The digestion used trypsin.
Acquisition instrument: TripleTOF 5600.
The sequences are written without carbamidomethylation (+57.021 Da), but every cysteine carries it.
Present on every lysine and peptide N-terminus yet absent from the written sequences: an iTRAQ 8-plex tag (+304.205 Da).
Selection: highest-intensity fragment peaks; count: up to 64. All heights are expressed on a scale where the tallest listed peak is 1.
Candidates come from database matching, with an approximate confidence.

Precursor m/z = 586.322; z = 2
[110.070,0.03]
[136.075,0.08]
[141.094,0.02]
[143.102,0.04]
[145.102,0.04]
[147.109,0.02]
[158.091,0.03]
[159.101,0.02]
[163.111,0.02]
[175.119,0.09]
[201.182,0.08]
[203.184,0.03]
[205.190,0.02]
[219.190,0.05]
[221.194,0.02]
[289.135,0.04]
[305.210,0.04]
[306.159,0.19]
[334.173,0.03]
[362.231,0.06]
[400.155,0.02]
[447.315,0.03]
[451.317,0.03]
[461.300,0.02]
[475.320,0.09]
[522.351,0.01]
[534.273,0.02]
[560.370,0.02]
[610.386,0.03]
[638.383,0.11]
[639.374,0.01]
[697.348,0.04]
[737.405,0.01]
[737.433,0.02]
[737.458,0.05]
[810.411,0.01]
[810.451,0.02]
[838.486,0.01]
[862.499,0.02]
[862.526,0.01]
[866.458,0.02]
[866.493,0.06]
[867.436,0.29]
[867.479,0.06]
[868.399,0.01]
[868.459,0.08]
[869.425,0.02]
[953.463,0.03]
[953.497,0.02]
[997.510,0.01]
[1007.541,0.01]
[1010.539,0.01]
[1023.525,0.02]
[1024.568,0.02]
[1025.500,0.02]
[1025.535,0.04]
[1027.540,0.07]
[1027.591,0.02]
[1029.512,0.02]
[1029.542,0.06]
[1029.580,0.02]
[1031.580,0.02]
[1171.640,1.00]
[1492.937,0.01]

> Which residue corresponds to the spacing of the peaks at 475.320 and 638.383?
That is a gap of 163.063, so it matches tyrosine (Y) (residue mass 163.063).

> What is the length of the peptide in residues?
Its length is 7 residues.

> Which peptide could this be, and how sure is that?
* GLYVEMR - confident

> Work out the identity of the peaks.
  1171.640 parent
  306.159 y2
  638.383 b3
  175.119 y1
  475.320 b2
  136.075 imm(Y)
  362.231 b1
  866.493 b5
  737.458 b4
  305.210 intact tag
  289.135 y2-17
  158.091 y1-17
  447.315 a2
  610.386 a3
  534.273 y4
  810.411 y6

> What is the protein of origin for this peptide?
RNA helicase (Ahy_A02g005555, A0A445E6Z9), residues 143 to 149.

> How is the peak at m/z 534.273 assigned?
That's y4 at m/z 534.273, in other words the last 4 residues (VEMR), charge 1+.